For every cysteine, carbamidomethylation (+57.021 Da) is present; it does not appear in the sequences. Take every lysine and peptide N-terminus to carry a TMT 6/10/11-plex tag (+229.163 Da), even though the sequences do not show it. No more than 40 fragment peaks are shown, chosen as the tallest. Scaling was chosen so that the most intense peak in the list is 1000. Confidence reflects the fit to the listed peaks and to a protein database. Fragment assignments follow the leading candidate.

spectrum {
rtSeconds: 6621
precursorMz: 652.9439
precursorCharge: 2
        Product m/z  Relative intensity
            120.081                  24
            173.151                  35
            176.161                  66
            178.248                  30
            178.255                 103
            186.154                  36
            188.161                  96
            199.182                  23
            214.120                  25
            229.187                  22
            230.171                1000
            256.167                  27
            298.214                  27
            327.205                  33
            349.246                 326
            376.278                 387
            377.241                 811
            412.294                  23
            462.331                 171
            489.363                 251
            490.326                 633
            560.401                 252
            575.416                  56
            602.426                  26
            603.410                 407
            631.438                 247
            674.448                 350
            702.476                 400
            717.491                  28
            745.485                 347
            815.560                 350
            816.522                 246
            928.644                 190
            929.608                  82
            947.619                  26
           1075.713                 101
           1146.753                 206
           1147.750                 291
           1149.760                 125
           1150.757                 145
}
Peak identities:
- 376.28: y1
- 489.36: y2
- 560.40: y3
- 631.44: y4
- 702.48: y5
- 815.56: y6
- 928.64: y7
- 377.24: b1
- 490.33: b2
- 603.41: b3
- 674.45: b4
- 745.49: b5
- 816.52: b6
- 929.61: b7
- 349.25: a1
- 462.33: a2
- 575.42: a3
- 717.49: a5
- 214.12: int. AAA
- 256.17: int. IAA
- 298.21: int. IIA
- 327.21: int. IAAA
- 120.08: imm F
- 230.17: tag ion
Candidate sequences:
* FIIAAALK, probability 0.99
Modifications: only the fixed ones
Formula: C58[13C]8H111N11[15N]2O13
Calculated monoisotopic mass: 1303.8633 Da
Matched intensity: 83%
Protein: Inner-membrane translocator (Dhaf_1946, B8FR71)
Residues: 249-256
Protein's organism: Desulfitobacterium hafniense

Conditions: The analysed material came from Desulfitobacterium hafniense DCB-2. Sample details: strain: DCB-2; material: cells; extract: OFF-Gel peptide fraction; fraction: 12. Enzyme: trypsin. Instrument and fragmentation method: Orbitrap Fusion Lumos, HCD.